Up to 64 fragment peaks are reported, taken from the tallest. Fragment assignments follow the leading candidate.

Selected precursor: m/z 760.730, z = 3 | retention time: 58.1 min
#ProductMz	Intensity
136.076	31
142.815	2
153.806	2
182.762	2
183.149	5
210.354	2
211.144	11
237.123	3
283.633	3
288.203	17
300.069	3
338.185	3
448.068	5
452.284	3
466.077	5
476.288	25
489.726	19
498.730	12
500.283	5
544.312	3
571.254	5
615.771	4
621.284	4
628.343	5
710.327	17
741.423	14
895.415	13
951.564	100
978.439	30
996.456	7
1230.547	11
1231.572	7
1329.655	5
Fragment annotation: 136.076: immonium Y; 183.149: internal PL-CO; 211.144: internal PL; 288.203: y2; 452.284: internal PLIQ; 476.288: y8++; 489.726: b9-H2O++; 498.730: b9++; 500.283: y4; 571.254: b10-H2O++; 615.771: b11++; 621.284: b5-H2O; 628.343: y5; 710.327: b6; 741.423: y6; 895.415: b8; 951.564: y8; 978.439: b9-H2O; 996.456: b9; 1230.547: b11
Best candidate: [+42.0106]-MQHSLAGQTYAVPLIQPDLR
Confidence in the match: 90%
Lower-ranked matches: none
Elemental formula: C101H162N28O30S
Theoretical neutral mass: 2279.1732 Da
Share of listed intensity explained: 88%
Observed mass: 2279.168 Da
Order not shown by the fragments: M1-A6, G7-Q8, Y10-A11, P13-L14, P17-D18, L19-R20

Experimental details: The sample was prepared from Homo sapiens. The peptides come from proteins digested with trypsin. Note that fragmentation was by HCD.